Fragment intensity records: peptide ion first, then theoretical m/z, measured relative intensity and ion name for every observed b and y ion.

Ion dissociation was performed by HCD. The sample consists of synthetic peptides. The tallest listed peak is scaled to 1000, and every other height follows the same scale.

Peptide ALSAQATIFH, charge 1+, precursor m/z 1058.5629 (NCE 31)
mz = 156.077; int = 842; assignment = y1
mz = 185.128; int = 97; assignment = b2
mz = 272.160; int = 107; assignment = b3
mz = 303.145; int = 1000; assignment = y2
mz = 343.198; int = 154; assignment = b4
mz = 416.229; int = 352; assignment = y3
mz = 471.256; int = 377; assignment = b5
mz = 517.277; int = 433; assignment = y4
mz = 542.293; int = 298; assignment = b6
mz = 588.314; int = 277; assignment = y5
mz = 643.341; int = 388; assignment = b7
mz = 716.373; int = 52; assignment = y6
mz = 756.425; int = 103; assignment = b8
mz = 787.410; int = 66; assignment = y7
mz = 874.442; int = 88; assignment = y8
mz = 903.493; int = 87; assignment = b9

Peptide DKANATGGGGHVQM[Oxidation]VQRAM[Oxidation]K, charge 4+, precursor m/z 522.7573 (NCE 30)
mz = 147.113; int = 22; assignment = y1
mz = 244.129; int = 57; assignment = b2
mz = 301.151; int = 18; assignment = b6++
mz = 315.166; int = 24; assignment = b3
mz = 358.172; int = 11; assignment = b8++
mz = 420.550; int = 21; assignment = y10+++
mz = 429.209; int = 19; assignment = b4
mz = 458.564; int = 8; assignment = y12+++
mz = 477.571; int = 18; assignment = y13+++
mz = 483.723; int = 26; assignment = b11++
mz = 496.578; int = 68; assignment = y14+++
mz = 500.246; int = 58; assignment = b5
mz = 512.257; int = 32; assignment = y8++
mz = 523.248; int = 1000; assignment = b16+++
mz = 530.261; int = 70; assignment = y15+++
mz = 533.257; int = 9; assignment = b12++
mz = 553.940; int = 43; assignment = y16+++
mz = 561.792; int = 39; assignment = y9++
mz = 575.281; int = 9; assignment = b17+++
mz = 591.954; int = 34; assignment = y17+++
mz = 597.286; int = 8; assignment = b13++
mz = 598.960; int = 7; assignment = b18+++
mz = 615.633; int = 59; assignment = y18+++
mz = 630.321; int = 12; assignment = y10++
mz = 647.972; int = 23; assignment = b19+++
mz = 649.345; int = 11; assignment = y5
mz = 670.804; int = 10; assignment = b14++
mz = 687.342; int = 17; assignment = y12++
mz = 715.853; int = 47; assignment = y13++
mz = 744.364; int = 191; assignment = y14++
mz = 794.888; int = 82; assignment = y15++
mz = 829.380; int = 6; assignment = b10
mz = 830.406; int = 39; assignment = y16++

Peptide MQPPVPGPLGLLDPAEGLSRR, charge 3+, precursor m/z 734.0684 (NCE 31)
mz = 175.119; int = 71; assignment = y1
mz = 260.106; int = 396; assignment = b2
mz = 294.682; int = 36; assignment = y5++
mz = 357.159; int = 18; assignment = b3
mz = 418.252; int = 6; assignment = y3
mz = 443.249; int = 741; assignment = y8++
mz = 454.212; int = 6; assignment = b4
mz = 500.762; int = 5; assignment = y9++
mz = 553.280; int = 11; assignment = b5
mz = 557.304; int = 9; assignment = y10++
mz = 588.358; int = 35; assignment = y5
mz = 613.846; int = 7; assignment = y11++
mz = 642.357; int = 31; assignment = y12++
mz = 698.899; int = 6; assignment = y13++
mz = 717.400; int = 6; assignment = y6
mz = 747.425; int = 26; assignment = y14++
mz = 775.936; int = 32; assignment = y15++
mz = 824.462; int = 708; assignment = y16++
mz = 873.997; int = 69; assignment = y17++
mz = 885.490; int = 302; assignment = y8
mz = 922.523; int = 273; assignment = y18++
mz = 971.049; int = 1000; assignment = y19++

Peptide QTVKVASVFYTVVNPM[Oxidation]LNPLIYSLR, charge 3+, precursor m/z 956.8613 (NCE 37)
mz = 175.119; int = 256; assignment = y1
mz = 230.114; int = 132; assignment = b2
mz = 288.203; int = 49; assignment = y2
mz = 329.182; int = 65; assignment = b3
mz = 375.235; int = 135; assignment = y3
mz = 431.263; int = 49; assignment = y7++
mz = 457.277; int = 40; assignment = b4
mz = 480.779; int = 56; assignment = b9++
mz = 538.298; int = 328; assignment = y4
mz = 556.345; int = 54; assignment = b5
mz = 612.835; int = 59; assignment = b11++
mz = 627.382; int = 76; assignment = b6
mz = 651.382; int = 153; assignment = y5
mz = 666.871; int = 134; assignment = y11++
mz = 764.466; int = 56; assignment = y6
mz = 813.483; int = 224; assignment = b8
mz = 861.519; int = 1000; assignment = y7
mz = 960.551; int = 254; assignment = b9
mz = 975.562; int = 448; assignment = y8
mz = 1088.646; int = 434; assignment = y9
mz = 1206.653; int = 95; assignment = y21++
mz = 1224.662; int = 49; assignment = b11
mz = 1332.734; int = 260; assignment = y11
mz = 1446.777; int = 114; assignment = y12

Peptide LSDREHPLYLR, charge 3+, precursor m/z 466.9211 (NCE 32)
mz = 175.119; int = 286; assignment = y1
mz = 201.123; int = 32; assignment = b2
mz = 288.203; int = 96; assignment = y2
mz = 331.205; int = 806; assignment = y5++
mz = 369.680; int = 210; assignment = b6++
mz = 399.735; int = 29; assignment = y6++
mz = 418.206; int = 162; assignment = b7++
mz = 451.266; int = 1000; assignment = y3
mz = 472.251; int = 93; assignment = b4
mz = 474.749; int = 58; assignment = b8++
mz = 542.307; int = 122; assignment = y8++
mz = 556.280; int = 41; assignment = b9++
mz = 564.350; int = 860; assignment = y4
mz = 599.820; int = 141; assignment = y9++
mz = 601.294; int = 229; assignment = b5
mz = 612.822; int = 6; assignment = b10++
mz = 643.336; int = 908; assignment = y10++
mz = 661.403; int = 859; assignment = y5
mz = 738.353; int = 978; assignment = b6
mz = 798.462; int = 52; assignment = y6
mz = 835.406; int = 97; assignment = b7
mz = 927.505; int = 24; assignment = y7
mz = 1111.553; int = 8; assignment = b9

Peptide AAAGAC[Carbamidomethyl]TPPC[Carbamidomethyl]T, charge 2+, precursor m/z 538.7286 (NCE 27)
mz = 120.066; int = 158; assignment = y1
mz = 143.081; int = 118; assignment = b2
mz = 214.119; int = 68; assignment = b3
mz = 271.140; int = 98; assignment = b4
mz = 280.096; int = 108; assignment = y2
mz = 342.177; int = 140; assignment = b5
mz = 377.149; int = 138; assignment = y3
mz = 474.202; int = 1000; assignment = y4
mz = 502.208; int = 41; assignment = b6
mz = 575.249; int = 130; assignment = y5
mz = 603.255; int = 199; assignment = b7
mz = 700.308; int = 72; assignment = b8
mz = 735.280; int = 22; assignment = y6
mz = 797.361; int = 83; assignment = b9
mz = 934.376; int = 20; assignment = y9
mz = 957.392; int = 89; assignment = b10

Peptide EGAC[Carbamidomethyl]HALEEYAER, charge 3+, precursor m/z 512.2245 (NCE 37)
mz = 175.119; int = 625; assignment = y1
mz = 187.071; int = 20; assignment = b2
mz = 188.103; int = 20; assignment = y3++
mz = 269.635; int = 67; assignment = y4++
mz = 304.162; int = 274; assignment = y2
mz = 375.199; int = 1000; assignment = y3
mz = 538.262; int = 991; assignment = y4
mz = 559.267; int = 22; assignment = y9++
mz = 626.235; int = 54; assignment = b6
mz = 667.305; int = 641; assignment = y5
mz = 739.319; int = 32; assignment = b7
mz = 796.347; int = 404; assignment = y6
mz = 909.431; int = 143; assignment = y7
mz = 980.468; int = 165; assignment = y8
mz = 997.404; int = 24; assignment = b9

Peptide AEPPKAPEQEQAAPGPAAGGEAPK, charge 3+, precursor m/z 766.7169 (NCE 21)
mz = 201.087; int = 121; assignment = b2
mz = 244.166; int = 23; assignment = y2
mz = 298.140; int = 15; assignment = b3
mz = 315.203; int = 11; assignment = y3
mz = 395.193; int = 7; assignment = b4
mz = 399.211; int = 41; assignment = y9++
mz = 427.722; int = 5; assignment = y10++
mz = 474.743; int = 4; assignment = b9++
mz = 476.248; int = 867; assignment = y11++
mz = 501.267; int = 7; assignment = y5
mz = 511.767; int = 172; assignment = y12++
mz = 523.287; int = 3; assignment = b5
mz = 539.264; int = 100; assignment = b10++
mz = 547.285; int = 35; assignment = y13++
mz = 558.288; int = 28; assignment = y6
mz = 594.325; int = 23; assignment = b6
mz = 603.293; int = 103; assignment = b11++
mz = 611.315; int = 23; assignment = y14++
mz = 629.325; int = 16; assignment = y7
mz = 638.812; int = 432; assignment = b12++
mz = 674.331; int = 909; assignment = b13++
mz = 675.836; int = 37; assignment = y15++
mz = 700.362; int = 709; assignment = y8
mz = 722.857; int = 25; assignment = b14++
mz = 751.368; int = 32; assignment = b15++
mz = 797.415; int = 69; assignment = y9
mz = 820.420; int = 5; assignment = b8
mz = 835.413; int = 5; assignment = b17++
mz = 852.913; int = 13; assignment = y18++
mz = 854.437; int = 52; assignment = y10
mz = 870.931; int = 9; assignment = b18++
mz = 888.432; int = 5; assignment = y19++
mz = 899.442; int = 4; assignment = b19++
mz = 927.953; int = 3; assignment = b20++
mz = 948.479; int = 15; assignment = b9
mz = 951.489; int = 1000; assignment = y11
mz = 952.479; int = 461; assignment = y20++
mz = 992.474; int = 8; assignment = b21++
mz = 1001.005; int = 28; assignment = y21++
mz = 1022.527; int = 109; assignment = y12
mz = 1027.993; int = 13; assignment = b22++
mz = 1049.532; int = 117; assignment = y22++
mz = 1076.519; int = 21; assignment = b23++
mz = 1077.521; int = 34; assignment = b10
mz = 1093.564; int = 59; assignment = y13
mz = 1205.580; int = 9; assignment = b11
mz = 1221.622; int = 7; assignment = y14
mz = 1276.617; int = 34; assignment = b12
mz = 1347.654; int = 148; assignment = b13
mz = 1350.665; int = 5; assignment = y15
mz = 1501.728; int = 4; assignment = b15

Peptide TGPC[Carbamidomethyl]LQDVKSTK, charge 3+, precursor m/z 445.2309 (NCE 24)
mz = 147.113; int = 46; assignment = y1
mz = 159.076; int = 243; assignment = b2
mz = 232.147; int = 8; assignment = y4++
mz = 248.160; int = 14; assignment = y2
mz = 281.682; int = 301; assignment = y5++
mz = 335.193; int = 58; assignment = y3
mz = 339.195; int = 20; assignment = y6++
mz = 403.224; int = 30; assignment = y7++
mz = 416.160; int = 28; assignment = b4
mz = 459.766; int = 76; assignment = y8++
mz = 463.287; int = 63; assignment = y4
mz = 529.244; int = 26; assignment = b5
mz = 539.782; int = 222; assignment = y9++
mz = 562.356; int = 40; assignment = y5
mz = 588.308; int = 1000; assignment = y10++
mz = 594.290; int = 12; assignment = b11++
mz = 616.819; int = 403; assignment = y11++
mz = 677.383; int = 59; assignment = y6
mz = 772.329; int = 45; assignment = b7
mz = 805.441; int = 47; assignment = y7
mz = 918.525; int = 41; assignment = y8
mz = 1078.556; int = 16; assignment = y9

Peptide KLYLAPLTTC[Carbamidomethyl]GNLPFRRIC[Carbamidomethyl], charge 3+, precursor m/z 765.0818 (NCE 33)
mz = 179.048; int = 676; assignment = y1
mz = 242.186; int = 107; assignment = b2
mz = 292.133; int = 117; assignment = y2
mz = 405.250; int = 56; assignment = b3
mz = 424.732; int = 16; assignment = y6++
mz = 518.334; int = 50; assignment = b4
mz = 538.295; int = 18; assignment = y8++
mz = 589.371; int = 83; assignment = b5
mz = 697.345; int = 53; assignment = y11++
mz = 747.869; int = 40; assignment = y12++
mz = 804.411; int = 39; assignment = y13++
mz = 848.456; int = 21; assignment = y6
mz = 852.937; int = 1000; assignment = y14++
mz = 888.456; int = 626; assignment = y15++
mz = 923.506; int = 22; assignment = b16++
mz = 944.998; int = 352; assignment = y16++
mz = 1026.530; int = 618; assignment = y17++
mz = 1083.072; int = 277; assignment = y18++

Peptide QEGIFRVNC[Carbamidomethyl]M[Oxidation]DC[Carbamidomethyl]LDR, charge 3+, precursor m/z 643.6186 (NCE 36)
mz = 175.119; int = 1000; assignment = y1
mz = 258.108; int = 118; assignment = b2
mz = 290.146; int = 181; assignment = y2
mz = 315.130; int = 40; assignment = b3
mz = 403.230; int = 253; assignment = y3
mz = 563.261; int = 890; assignment = y4
mz = 677.787; int = 110; assignment = y10++
mz = 678.288; int = 495; assignment = y5
mz = 751.321; int = 346; assignment = y11++
mz = 825.323; int = 48; assignment = y6
mz = 836.374; int = 359; assignment = y13++
mz = 900.895; int = 91; assignment = y14++
mz = 1099.396; int = 35; assignment = y8

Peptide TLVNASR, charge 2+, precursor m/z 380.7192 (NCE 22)
mz = 175.119; int = 79; assignment = y1
mz = 215.139; int = 355; assignment = b2
mz = 262.151; int = 26; assignment = y2
mz = 273.653; int = 42; assignment = y5++
mz = 314.207; int = 35; assignment = b3
mz = 330.195; int = 21; assignment = y6++
mz = 333.188; int = 54; assignment = y3
mz = 447.231; int = 339; assignment = y4
mz = 546.299; int = 1000; assignment = y5
mz = 586.320; int = 17; assignment = b6
mz = 659.383; int = 42; assignment = y6